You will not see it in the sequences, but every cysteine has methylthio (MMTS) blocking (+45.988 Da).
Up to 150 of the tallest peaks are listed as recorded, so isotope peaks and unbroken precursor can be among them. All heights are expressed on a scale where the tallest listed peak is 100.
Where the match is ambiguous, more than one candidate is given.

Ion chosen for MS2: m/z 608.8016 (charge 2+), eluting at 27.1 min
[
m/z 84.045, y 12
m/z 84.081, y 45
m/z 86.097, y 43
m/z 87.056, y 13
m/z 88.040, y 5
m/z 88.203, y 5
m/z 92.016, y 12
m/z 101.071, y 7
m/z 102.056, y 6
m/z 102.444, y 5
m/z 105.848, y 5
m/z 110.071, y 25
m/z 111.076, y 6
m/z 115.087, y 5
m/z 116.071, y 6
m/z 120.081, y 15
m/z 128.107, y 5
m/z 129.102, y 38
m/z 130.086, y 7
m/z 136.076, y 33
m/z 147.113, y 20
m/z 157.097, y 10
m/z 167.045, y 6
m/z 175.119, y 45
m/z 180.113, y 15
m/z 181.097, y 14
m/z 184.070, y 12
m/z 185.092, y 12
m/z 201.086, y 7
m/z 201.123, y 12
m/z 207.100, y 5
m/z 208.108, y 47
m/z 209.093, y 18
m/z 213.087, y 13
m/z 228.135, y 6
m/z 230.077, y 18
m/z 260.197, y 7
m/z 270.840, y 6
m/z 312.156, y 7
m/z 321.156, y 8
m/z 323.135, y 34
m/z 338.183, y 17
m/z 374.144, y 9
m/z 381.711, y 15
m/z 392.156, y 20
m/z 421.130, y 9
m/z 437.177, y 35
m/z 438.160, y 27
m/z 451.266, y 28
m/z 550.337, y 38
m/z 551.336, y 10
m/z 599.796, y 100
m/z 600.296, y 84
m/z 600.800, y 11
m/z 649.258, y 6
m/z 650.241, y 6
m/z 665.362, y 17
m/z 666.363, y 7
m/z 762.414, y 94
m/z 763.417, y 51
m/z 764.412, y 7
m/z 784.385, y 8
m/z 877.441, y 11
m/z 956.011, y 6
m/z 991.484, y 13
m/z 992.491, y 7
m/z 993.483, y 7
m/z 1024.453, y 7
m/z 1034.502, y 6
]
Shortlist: {"QPNDPDVLYR": "99%"}
Theoretical neutral mass: 1215.5884 Da | Precursor error: +0.2 ppm | Intensity explained: 70% | Organism: Diaphorina citri
Annotation: 599.796 precursor-18^2+; 762.414 y6; 600.296 precursor-18^2+ isotope; 763.417 y6 isotope; 208.108 b2-18; 175.119 y1; 86.097 Imm-L/I; 550.337 y4; 437.177 b4-18; 323.135 b3-17; 136.076 Imm-Y; 451.266 y3; 438.160 b4-17; 230.077 internal-ND; 209.093 b2-17; 338.183 y2; 665.362 y5; 381.711 y6^2+; 213.087 internal-DP; 87.056 Imm-N; 991.484 y8; 185.092 internal-DP-28; 84.045 Imm-Q-17; 600.800 precursor-18^2+ 2nd isotope; 877.441 y7; 551.336 y4 isotope; 321.156 y2-17; 992.491 y8 isotope; 312.156 internal-PDV; 101.071 a1; 666.363 y5 isotope; 650.241 b6-17; 649.258 b6-18; 88.040 Imm-D

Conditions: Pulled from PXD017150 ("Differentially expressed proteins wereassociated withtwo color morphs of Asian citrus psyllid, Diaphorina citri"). Sample origin: Diaphorina citri. The enzyme used for digestion was trypsin. What were the spectra measured on? Q Exactive.